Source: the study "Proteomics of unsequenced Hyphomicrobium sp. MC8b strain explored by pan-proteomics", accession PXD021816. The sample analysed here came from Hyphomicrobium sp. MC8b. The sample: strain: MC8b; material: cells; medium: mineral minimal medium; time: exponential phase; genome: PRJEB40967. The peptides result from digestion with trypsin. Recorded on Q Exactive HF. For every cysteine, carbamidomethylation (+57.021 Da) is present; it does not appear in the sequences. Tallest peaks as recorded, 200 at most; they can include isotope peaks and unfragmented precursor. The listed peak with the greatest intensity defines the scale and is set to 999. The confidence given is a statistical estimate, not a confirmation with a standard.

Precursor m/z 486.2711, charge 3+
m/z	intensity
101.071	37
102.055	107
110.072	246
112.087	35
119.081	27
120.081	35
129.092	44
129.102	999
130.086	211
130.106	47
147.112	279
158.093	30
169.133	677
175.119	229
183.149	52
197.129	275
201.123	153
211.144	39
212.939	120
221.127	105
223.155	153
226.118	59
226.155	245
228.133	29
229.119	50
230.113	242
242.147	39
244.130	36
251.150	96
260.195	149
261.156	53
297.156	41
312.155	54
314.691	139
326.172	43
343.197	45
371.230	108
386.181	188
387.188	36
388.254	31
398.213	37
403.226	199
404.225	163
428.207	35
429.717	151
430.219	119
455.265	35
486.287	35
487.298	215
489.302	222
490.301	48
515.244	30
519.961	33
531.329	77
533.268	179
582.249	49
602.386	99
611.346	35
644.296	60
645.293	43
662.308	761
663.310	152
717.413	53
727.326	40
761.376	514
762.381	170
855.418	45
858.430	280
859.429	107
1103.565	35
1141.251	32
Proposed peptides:
1. KPKGEAEDLTQIK (confidence 0.99)
Mods: none
Elemental formula: C63H109N17O22
Precursor error: -1.3 ppm
Bonds covered: 9 of 12
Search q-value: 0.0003
From protein: Large ribosomal subunit protein bL19 (rplS, A0A1I7NT53)
Precursor neutral mass: 1455.791 Da
Order taken from the database: K1-P2, G4-A6
Peak identities: 147.11 = y1+ | 260.20 = y2+ | 388.25 = y3+ | 489.30 = y4+ | 602.39 = y5+ | 717.41 = y6+ | 1103.57 = y10+ | 226.16 = b2+ | 611.35 = b6+ | 855.42 = b8+ | 428.21 = b8++ | 129.10 = y1-H2O+ | 130.09 = y1-NH3+ | 371.23 = y3-NH3+ | 101.07 = Q immonium | 102.06 = E immonium | 130.11 = y1-H2O+ M+1 | 490.30 = y4+ M+1